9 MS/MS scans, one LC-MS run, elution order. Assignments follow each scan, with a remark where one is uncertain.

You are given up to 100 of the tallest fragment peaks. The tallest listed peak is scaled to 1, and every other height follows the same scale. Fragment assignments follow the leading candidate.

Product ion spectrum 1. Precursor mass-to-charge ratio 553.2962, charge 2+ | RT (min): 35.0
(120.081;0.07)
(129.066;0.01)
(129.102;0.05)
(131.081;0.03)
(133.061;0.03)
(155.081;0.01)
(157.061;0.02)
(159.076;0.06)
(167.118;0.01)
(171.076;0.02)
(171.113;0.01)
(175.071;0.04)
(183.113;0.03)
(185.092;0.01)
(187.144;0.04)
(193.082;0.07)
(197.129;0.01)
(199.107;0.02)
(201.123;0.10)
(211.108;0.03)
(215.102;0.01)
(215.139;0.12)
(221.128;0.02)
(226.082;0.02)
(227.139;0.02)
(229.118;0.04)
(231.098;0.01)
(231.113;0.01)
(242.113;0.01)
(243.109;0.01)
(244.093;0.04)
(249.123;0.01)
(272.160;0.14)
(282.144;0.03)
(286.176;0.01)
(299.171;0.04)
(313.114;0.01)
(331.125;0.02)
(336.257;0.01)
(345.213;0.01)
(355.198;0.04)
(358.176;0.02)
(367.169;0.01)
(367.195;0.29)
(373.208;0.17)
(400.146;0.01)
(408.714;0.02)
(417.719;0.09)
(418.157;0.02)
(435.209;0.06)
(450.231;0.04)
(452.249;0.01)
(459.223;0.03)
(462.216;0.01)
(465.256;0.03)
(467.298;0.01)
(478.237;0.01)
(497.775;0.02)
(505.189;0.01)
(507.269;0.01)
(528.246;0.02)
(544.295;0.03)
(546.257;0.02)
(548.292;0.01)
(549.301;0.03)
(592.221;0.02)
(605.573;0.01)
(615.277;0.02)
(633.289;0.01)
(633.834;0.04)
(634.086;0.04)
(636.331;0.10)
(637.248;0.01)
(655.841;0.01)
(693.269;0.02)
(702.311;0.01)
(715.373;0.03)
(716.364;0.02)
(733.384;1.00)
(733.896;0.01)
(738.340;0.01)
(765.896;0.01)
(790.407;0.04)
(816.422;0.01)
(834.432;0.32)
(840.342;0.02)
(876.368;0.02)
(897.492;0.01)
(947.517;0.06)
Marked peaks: y4 450.231, y5 +V 549.301, y6 +S 636.331, y7 +P 733.384, y7++ 367.195, y8 +T 834.432, y8++ 417.719, y9 +I 947.517, b2 +SA 159.076, b3 +I 272.160, b4 +T 373.208, y7-H2O 715.373, y7-NH3 716.364, y8-H2O 816.422, y8-H2O++ 408.714, y9-H2O++ 465.256, b4-H2O 355.198, b5-H2O 452.249, a2 131.081, a4 345.213, precursor-H2O++ 544.295, int. TP-CO 171.113, int. PS 185.092, int. IT-CO 187.144, int. IT-H2O 197.129, int. TP 199.107, int. IT 215.139, int. AIT 286.176
Top hit: SAITPSVSRTS [very likely, 95%]
Mass error: +0.3 ppm; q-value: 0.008; Organism: Homo sapiens

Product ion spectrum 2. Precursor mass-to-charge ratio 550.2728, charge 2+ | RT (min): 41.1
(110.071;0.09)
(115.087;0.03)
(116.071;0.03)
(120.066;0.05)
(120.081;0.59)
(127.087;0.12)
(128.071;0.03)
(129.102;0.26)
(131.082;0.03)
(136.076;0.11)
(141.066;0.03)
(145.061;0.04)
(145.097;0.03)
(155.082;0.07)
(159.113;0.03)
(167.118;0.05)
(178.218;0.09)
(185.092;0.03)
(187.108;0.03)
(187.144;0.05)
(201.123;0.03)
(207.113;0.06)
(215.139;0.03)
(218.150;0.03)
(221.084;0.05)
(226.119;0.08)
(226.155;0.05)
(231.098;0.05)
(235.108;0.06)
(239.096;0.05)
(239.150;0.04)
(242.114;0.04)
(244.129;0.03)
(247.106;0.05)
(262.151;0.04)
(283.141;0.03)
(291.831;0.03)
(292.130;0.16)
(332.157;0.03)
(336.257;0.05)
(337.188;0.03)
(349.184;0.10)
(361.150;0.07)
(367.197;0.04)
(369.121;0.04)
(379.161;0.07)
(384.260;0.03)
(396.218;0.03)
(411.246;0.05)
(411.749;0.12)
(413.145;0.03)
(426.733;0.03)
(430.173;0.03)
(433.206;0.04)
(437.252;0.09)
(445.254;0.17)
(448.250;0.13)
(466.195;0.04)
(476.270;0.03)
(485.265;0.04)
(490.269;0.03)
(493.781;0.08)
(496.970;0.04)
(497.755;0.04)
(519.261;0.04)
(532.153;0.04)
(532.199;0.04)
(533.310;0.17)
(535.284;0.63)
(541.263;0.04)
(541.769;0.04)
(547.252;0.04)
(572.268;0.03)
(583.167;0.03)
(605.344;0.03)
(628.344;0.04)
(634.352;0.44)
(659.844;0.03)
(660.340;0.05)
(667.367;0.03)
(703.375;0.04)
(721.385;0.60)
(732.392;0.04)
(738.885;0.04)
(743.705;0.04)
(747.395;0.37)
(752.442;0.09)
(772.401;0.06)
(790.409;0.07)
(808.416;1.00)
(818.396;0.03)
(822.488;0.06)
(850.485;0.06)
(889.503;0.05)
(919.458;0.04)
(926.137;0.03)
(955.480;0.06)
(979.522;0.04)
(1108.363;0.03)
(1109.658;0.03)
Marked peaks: y2 +RS 262.151, y3 +S 349.184, y4 +V 448.250, y5 +S 535.284, y6 +V 634.352, y7 +S 721.385, y8 +S 808.416, y9 +F 955.480, b2 +SG 145.061, b3 +F 292.130, b4 +S 379.161, b5 +S 466.195, b10++ 497.755, y3-NH3 332.157, y7-H2O 703.375, y8-H2O 790.409, b4-H2O 361.150, b6-H2O 547.252, precursor-H2O++ 541.263, int. SV-CO 159.113, int. SV 187.108, int. FS-CO 207.113, int. FS 235.108, imm F 120.081, precursor-H2O++ M+1 541.769
Top hit: SGFSSVSVSRS [near certain, 99%]
Mass error: +0.5 ppm; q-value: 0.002; Organism: Homo sapiens

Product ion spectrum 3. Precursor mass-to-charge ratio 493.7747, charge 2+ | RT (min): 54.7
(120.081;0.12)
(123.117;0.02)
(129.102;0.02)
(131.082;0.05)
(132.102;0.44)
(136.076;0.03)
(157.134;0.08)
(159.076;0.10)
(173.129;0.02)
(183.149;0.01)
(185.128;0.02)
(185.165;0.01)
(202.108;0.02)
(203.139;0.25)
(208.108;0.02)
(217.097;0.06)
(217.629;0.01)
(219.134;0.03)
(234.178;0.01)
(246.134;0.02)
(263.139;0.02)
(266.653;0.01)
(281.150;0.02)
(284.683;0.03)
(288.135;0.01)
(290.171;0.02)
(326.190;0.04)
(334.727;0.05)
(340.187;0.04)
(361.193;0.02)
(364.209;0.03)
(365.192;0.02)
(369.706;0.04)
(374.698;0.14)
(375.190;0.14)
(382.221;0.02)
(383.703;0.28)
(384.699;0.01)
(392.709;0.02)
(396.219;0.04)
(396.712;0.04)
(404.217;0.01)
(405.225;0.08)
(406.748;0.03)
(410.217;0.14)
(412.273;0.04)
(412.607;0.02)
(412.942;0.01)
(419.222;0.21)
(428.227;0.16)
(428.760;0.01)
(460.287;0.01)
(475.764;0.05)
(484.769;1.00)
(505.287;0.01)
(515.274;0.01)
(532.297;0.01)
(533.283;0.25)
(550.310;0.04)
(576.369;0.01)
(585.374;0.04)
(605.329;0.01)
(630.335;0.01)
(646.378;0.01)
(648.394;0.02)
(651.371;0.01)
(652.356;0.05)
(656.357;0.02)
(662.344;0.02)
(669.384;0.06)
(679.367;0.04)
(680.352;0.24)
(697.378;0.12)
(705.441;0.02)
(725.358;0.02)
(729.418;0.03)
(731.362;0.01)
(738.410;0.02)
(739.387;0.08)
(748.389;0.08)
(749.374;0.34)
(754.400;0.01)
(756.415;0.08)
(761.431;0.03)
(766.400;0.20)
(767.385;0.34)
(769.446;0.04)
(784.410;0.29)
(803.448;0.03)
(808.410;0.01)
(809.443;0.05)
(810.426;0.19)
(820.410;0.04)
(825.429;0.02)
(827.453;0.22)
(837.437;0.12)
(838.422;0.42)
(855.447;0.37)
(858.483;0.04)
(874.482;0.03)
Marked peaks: y1 +I 132.102, y2 +A 203.139, y3 +S 290.171, y6 +PAF 605.329, y7 +R 761.431, y8 +P 858.483, b3 +QPR 382.221, b5 +PA 550.310, b6 +F 697.378, b7 +S 784.410, b7++ 392.709, b8 +A 855.447, b8++ 428.227, y2-H2O 185.128, b2-H2O 208.108, b3-H2O 364.209, b3-NH3 365.192, b5-H2O 532.297, b5-NH3 533.283, b5-H2O++ 266.653, b6-H2O 679.367, b6-NH3 680.352, b6-H2O++ 340.187, b7-H2O 766.400, b7-NH3 767.385, b7-H2O++ 383.703, b8-H2O 837.437, b8-NH3 838.422, a6 669.384, a7 756.415, a8 827.453, precursor-H2O++ 484.769, int. SA-CO 131.082, int. SA 159.076, imm F 120.081
Top hit: QPRPAFSAI [near certain, 99%]
Mass error: +0.3 ppm; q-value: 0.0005; Organism: Homo sapiens

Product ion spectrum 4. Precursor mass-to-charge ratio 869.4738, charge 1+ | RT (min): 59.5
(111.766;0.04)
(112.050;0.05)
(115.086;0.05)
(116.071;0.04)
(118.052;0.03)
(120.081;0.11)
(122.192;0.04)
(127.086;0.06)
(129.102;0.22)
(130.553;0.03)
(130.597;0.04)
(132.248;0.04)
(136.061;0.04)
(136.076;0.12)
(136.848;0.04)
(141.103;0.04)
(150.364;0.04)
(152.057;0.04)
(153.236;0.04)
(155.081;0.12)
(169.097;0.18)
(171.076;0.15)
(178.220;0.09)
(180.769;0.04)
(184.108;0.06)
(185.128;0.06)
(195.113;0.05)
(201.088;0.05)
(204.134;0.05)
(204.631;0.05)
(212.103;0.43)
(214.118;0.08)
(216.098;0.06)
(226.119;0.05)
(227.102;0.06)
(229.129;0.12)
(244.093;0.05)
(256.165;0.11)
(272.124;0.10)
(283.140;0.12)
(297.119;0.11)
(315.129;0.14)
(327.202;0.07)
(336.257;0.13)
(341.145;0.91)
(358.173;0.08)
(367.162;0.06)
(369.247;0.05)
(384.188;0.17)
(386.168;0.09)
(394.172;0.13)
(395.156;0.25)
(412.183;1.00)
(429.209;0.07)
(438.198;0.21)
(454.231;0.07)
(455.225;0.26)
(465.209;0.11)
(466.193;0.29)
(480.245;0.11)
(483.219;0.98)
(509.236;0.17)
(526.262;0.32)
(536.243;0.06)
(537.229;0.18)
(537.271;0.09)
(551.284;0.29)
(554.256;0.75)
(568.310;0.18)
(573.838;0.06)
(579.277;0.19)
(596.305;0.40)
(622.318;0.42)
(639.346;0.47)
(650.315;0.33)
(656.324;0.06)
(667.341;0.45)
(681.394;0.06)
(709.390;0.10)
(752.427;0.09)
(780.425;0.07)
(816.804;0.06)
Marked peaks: b2 +AP 169.097, b3 +N 283.140, b4 +E 412.183, b5 +A 483.219, b6 +A 554.256, b7 +L 667.341, b8 +L 780.425, y2-H2O 185.128, y4-H2O 369.247, b4-H2O 394.172, b4-NH3 395.156, b5-H2O 465.209, b5-NH3 466.193, b6-H2O 536.243, b6-NH3 537.229, b7-NH3 650.315, a2 141.103, a4 384.188, a5 455.225, a6 526.262, a7 639.346, a8 752.427, int. AAL 256.165, int. EAA 272.124, int. NEA-H2O 297.119, int. NEA 315.129, int. PNE 341.145, int. NEAA 386.168, int. PNEAAL 596.305
Top hit: APNEAALLA [near certain, 99%]
Mass error: +1.3 ppm; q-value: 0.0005; Organism: Homo sapiens

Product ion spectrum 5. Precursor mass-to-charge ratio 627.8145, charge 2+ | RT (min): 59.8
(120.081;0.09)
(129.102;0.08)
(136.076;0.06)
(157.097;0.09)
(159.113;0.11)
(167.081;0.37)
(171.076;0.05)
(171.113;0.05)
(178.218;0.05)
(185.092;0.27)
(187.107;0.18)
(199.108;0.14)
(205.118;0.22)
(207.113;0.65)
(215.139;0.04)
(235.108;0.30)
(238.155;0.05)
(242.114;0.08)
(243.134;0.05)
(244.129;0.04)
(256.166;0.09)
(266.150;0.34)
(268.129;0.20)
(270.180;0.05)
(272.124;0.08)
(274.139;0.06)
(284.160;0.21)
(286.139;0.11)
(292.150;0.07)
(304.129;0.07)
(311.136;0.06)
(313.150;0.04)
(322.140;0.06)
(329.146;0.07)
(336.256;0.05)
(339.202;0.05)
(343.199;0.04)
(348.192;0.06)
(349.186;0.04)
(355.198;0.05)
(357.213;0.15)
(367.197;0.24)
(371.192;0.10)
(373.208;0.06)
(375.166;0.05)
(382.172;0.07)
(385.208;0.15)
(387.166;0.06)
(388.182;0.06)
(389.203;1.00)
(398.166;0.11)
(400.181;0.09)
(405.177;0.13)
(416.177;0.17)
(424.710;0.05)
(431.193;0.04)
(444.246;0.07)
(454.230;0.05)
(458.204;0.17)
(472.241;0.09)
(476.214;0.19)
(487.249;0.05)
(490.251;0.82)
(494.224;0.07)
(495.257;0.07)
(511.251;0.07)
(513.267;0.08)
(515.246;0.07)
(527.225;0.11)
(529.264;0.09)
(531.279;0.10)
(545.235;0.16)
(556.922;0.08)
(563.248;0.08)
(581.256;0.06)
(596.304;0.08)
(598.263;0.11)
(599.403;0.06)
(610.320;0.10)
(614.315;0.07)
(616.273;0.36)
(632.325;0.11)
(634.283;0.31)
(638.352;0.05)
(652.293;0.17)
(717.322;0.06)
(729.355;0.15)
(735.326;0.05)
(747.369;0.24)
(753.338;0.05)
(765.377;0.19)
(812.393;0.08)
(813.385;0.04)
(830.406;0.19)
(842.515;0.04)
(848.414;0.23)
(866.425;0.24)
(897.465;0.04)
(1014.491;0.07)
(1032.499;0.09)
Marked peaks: y2 +VS 205.118, y3 +S 292.150, y4 +P 389.203, y5 +T 490.251, b2 +SF 235.108, b3 +S 322.140, b5 +TA 494.224, b6 +S 581.256, b7 +A 652.293, b8 +I 765.377, b9 +T 866.425, y2-H2O 187.107, y3-H2O 274.139, y4-H2O 371.192, y5-H2O 472.241, b3-H2O 304.129, b4-H2O 405.177, b5-H2O 476.214, b6-H2O 563.248, b7-H2O 634.283, b8-H2O 747.369, b9-H2O 848.414, b11-H2O 1032.499, a2 207.113, int. PS-CO 157.097, int. PS-H2O 167.081, int. TP-CO 171.113, int. PS 185.092, int. TP 199.108, int. IT 215.139, int. PSV-H2O 266.150, int. TPS-H2O 268.129, int. PSV 284.160, int. TPS 286.139, int. ASAI 343.199, int. SAIT 373.208, int. TPSV 385.208, imm F 120.081
Top hit: SFSTASAITPSVS [near certain, 99%]
Mass error: +0.4 ppm; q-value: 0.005; Organism: Homo sapiens

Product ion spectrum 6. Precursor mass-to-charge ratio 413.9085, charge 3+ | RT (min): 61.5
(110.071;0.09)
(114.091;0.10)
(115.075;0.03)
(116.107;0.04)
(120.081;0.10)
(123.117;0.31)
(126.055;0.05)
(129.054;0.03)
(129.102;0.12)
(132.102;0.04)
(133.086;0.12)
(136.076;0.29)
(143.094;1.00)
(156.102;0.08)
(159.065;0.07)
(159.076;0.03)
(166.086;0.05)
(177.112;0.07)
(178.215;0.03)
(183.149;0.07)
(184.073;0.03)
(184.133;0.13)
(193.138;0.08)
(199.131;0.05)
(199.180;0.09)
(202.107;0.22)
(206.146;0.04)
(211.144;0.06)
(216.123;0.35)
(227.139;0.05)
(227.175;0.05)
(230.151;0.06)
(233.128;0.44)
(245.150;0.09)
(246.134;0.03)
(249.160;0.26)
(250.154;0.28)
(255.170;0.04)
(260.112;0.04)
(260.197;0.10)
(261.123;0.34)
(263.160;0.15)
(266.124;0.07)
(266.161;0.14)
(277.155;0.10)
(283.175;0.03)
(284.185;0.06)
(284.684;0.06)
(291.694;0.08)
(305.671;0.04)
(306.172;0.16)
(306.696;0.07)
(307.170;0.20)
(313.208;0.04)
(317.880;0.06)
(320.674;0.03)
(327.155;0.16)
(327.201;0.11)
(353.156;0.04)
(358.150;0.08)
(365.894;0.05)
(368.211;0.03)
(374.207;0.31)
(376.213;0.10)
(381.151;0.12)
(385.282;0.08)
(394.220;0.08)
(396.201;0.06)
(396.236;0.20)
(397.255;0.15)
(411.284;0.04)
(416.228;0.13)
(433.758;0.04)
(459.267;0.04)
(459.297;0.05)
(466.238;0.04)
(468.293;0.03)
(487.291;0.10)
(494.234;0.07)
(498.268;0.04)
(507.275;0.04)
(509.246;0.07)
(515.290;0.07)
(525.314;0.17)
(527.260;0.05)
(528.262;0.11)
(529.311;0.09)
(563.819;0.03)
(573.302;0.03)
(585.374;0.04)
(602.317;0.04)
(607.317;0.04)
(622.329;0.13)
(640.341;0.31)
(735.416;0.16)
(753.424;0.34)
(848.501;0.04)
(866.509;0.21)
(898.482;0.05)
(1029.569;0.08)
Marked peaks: y1 +I 132.102, y2 +K 260.197, y3 +H 397.255, y3++ 199.131, y4 +A 468.293, y5 +G 525.314, y5++ 263.160, y6 +D 640.341, y6++ 320.674, y7 +I 753.424, y8 +L 866.509, y8++ 433.758, y9 +Y 1029.569, y9++ 515.290, y10++ +P 563.819, y10+++ 376.213, b2 +LP 211.144, b3 +Y 374.207, b4 +L 487.291, y1-H2O 114.091, y6-H2O 622.329, y7-H2O 735.416, y7-H2O++ 368.211, y8-H2O 848.501, a2 183.149, a4 459.297, int. GAH 266.124, int. DGAH 381.151, int. GAHK 394.220, int. PYLID 602.317, imm H 110.071, imm Y 136.076
Top hit: LPYLIDGAHKI [near certain, 99%]
Mass error: +1.1 ppm; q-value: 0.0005

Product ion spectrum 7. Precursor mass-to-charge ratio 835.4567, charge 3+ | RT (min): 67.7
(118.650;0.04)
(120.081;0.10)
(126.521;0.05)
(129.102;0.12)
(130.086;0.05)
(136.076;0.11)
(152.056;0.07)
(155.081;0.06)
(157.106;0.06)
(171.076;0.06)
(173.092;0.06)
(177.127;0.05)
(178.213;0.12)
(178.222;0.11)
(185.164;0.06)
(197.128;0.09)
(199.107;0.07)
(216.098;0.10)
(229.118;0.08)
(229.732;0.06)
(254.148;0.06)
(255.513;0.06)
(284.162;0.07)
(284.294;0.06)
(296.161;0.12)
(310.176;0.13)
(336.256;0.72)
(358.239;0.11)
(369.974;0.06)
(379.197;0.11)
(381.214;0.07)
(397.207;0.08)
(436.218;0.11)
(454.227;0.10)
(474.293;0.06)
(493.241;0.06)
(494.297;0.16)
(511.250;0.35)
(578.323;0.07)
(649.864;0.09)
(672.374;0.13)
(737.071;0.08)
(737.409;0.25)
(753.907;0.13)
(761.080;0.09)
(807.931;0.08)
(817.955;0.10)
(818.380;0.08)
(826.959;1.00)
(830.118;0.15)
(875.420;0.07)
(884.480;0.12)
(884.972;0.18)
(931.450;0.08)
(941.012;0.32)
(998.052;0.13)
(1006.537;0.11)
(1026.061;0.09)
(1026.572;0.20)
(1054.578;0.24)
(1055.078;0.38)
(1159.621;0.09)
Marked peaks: y2 +YK 310.176, y3 +A 381.214, y4 +I 494.297, y11++ 649.864, y14++ +PKE 826.959, y15++ +D 884.480, y16++ +I 941.012, y18++ +GI 1026.061, y19++ +G 1054.578, y20+++ +T 737.071, b3 +[Gln->pyro-Glu]-QIA 296.161, b4 +T 397.207, b5 +G 454.227, b6 +G 511.250, b8 +II 737.409, y1-H2O 129.102, y1-NH3 130.086, y14-H2O++ 817.955, b4-H2O 379.197, b5-H2O 436.218, b6-H2O 493.241, a2 197.128, int. AT-H2O 155.081, int. AT 173.092, int. TGG 216.098, int. ID 229.118, imm Y 136.076, y18++ M+1 1026.572, y19++ M+1 1055.078
Top hit: [Gln->pyro-Glu]-QIATGGIIDPKESHRLPVDIAYK [near certain, 99%]
Mass error: +1.9 ppm; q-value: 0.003; Organism: Homo sapiens

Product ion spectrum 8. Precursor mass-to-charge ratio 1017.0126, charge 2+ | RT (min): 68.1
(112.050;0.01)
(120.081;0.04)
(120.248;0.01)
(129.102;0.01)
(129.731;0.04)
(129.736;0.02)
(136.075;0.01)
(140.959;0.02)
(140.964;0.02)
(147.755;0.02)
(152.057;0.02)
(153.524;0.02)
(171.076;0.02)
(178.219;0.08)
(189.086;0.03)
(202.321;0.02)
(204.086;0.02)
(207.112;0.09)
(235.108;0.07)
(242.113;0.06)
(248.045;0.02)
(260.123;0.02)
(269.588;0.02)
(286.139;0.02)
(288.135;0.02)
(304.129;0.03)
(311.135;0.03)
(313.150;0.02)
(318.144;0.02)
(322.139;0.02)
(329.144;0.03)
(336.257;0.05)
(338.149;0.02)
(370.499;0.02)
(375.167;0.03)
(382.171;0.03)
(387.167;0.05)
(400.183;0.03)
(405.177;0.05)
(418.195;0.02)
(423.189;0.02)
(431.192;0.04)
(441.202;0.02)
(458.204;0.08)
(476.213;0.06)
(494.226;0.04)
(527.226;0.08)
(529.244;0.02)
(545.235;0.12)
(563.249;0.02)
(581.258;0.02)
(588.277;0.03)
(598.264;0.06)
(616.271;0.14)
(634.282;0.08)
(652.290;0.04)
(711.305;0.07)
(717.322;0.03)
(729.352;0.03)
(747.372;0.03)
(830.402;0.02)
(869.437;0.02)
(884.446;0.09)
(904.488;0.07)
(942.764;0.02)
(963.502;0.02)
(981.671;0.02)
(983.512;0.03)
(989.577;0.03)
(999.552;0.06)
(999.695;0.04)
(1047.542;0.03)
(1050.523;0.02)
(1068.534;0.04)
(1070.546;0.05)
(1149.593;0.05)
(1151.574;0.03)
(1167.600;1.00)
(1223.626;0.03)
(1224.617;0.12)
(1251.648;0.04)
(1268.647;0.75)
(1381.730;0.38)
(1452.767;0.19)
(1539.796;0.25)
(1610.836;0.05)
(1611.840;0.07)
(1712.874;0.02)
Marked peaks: y8 884.446, y9 +V 983.512, y10 +S 1070.546, y11 +P 1167.600, y12 +T 1268.647, y13 +I 1381.730, y14 +A 1452.767, y15 +S 1539.796, y16 +A 1610.836, b2 +SF 235.108, b3 +S 322.139, b4 +T 423.189, b5 +A 494.226, b6 +S 581.258, b7 +A 652.290, b3-H2O 304.129, b4-H2O 405.177, b5-H2O 476.213, b6-H2O 563.249, b7-H2O 634.282, a2 207.112, int. ST-H2O 171.076, int. ST 189.086, int. STA-H2O 242.113, int. STA 260.123, int. TPS 286.139, imm F 120.081, y16 M+1 1611.840
Top hit: SFSTASAITPSVSRTSFTSV [near certain, 99%]
Mass error: -0.3 ppm; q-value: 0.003; Organism: Homo sapiens

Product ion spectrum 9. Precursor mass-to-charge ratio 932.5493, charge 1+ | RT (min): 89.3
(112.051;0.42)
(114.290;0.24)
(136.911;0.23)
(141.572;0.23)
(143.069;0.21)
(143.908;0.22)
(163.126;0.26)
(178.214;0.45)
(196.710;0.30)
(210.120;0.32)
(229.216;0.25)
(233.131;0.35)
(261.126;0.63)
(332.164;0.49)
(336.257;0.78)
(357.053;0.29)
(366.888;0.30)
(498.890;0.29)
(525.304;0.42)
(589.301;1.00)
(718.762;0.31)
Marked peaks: b2 +M[Oxidation]L 261.126, b3 +A 332.164, b6 +SGL 589.301, b6-CH4SO 525.304, a2 233.131
Top hit: M[Oxidation]LASGLLLV [likely, 65%]

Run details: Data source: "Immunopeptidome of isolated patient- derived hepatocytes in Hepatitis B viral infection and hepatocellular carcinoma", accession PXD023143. Sample: Homo sapiens. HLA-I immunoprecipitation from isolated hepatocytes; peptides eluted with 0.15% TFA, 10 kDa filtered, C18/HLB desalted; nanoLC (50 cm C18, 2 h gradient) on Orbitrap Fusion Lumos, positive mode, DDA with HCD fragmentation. Conditions of this sample: extract: HLA-I bound peptides (immunoprecipitation). These peptides were analyzed without prior protease digestion. Spectra from Orbitrap Fusion Lumos, fragmentation method HCD.